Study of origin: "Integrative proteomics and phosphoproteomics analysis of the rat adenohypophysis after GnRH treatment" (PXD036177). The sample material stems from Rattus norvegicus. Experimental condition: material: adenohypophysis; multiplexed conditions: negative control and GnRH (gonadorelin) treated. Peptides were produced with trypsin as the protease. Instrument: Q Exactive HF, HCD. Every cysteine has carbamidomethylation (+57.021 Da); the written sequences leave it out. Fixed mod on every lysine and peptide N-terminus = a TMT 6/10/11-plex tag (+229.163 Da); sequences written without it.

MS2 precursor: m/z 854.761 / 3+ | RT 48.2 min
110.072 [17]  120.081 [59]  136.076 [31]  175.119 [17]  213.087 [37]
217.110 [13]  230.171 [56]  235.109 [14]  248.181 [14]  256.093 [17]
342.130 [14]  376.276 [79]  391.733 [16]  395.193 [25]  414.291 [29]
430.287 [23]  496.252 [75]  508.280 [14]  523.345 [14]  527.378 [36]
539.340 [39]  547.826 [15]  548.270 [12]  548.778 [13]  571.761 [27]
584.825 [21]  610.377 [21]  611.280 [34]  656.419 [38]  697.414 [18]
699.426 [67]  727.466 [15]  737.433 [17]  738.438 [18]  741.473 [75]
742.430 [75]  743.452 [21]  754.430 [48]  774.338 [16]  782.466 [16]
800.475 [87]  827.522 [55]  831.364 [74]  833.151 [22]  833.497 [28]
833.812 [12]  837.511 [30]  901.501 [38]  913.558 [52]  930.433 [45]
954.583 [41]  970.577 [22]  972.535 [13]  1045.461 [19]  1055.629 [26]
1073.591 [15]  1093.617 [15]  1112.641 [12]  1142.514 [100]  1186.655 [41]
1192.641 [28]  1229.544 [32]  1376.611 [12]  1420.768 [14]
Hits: {"ALIESGLGTDFSPDVGYN[Deamidated]GYTR": "confident"}
Modifications: deamidation on N18 | Molecular formula: C111[13C]4H173N26[15N]O39 | Matched intensity: 49% | Bonds covered: 17 of 21 | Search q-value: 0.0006 | Source protein: Presequence protease, mitochondrial (Pitrm1, A0A0G2K6D5) | Organism: Rattus norvegicus | Measured neutral mass: 2561.261 Da
Peak identities:
110.072 [17] [unknown]  120.081 [59] [imm(F)]  136.076 [31] [imm(Y)]  175.119 [17] [y1]  213.087 [37] [int(PD)]
217.110 [13] [unknown]  230.171 [56] [intact tag]  235.109 [14] [int(FS)]  248.181 [14] [unknown]  256.093 [17] [unknown]
342.130 [14] [unknown]  376.276 [79] [unknown]  391.733 [16] [unknown]  395.193 [25] [unknown]  414.291 [29] [b2]
430.287 [23] [unknown]  496.252 [75] [y4]  508.280 [14] [unknown]  523.345 [14] [unknown]  527.378 [36] [b3]
539.340 [39] [unknown]  547.826 [15] [unknown]  548.270 [12] [unknown]  548.778 [13] [unknown]  571.761 [27] [y10++]
584.825 [21] [unknown]  610.377 [21] [unknown]  611.280 [34] [y5]  656.419 [38] [b4]  697.414 [18] [unknown]
699.426 [67] [unknown]  727.466 [15] [unknown]  737.433 [17] [unknown]  738.438 [18] [unknown]  741.473 [75] [unknown]
742.430 [75] [unknown]  743.452 [21] [b5]  754.430 [48] [unknown]  774.338 [16] [y6]  782.466 [16] [b6-H2O]
800.475 [87] [b6]  827.522 [55] [unknown]  831.364 [74] [y7]  833.151 [22] [unknown]  833.497 [28] [unknown]
833.812 [12] [unknown]  837.511 [30] [unknown]  901.501 [38] [unknown]  913.558 [52] [b7]  930.433 [45] [y8]
954.583 [41] [unknown]  970.577 [22] [b8]  972.535 [13] [unknown]  1045.461 [19] [y9]  1055.629 [26] [unknown]
1073.591 [15] [unknown]  1093.617 [15] [unknown]  1112.641 [12] [unknown]  1142.514 [100] [y10]  1186.655 [41] [b10]
1192.641 [28] [unknown]  1229.544 [32] [y11]  1376.611 [12] [y12]  1420.768 [14] [unknown]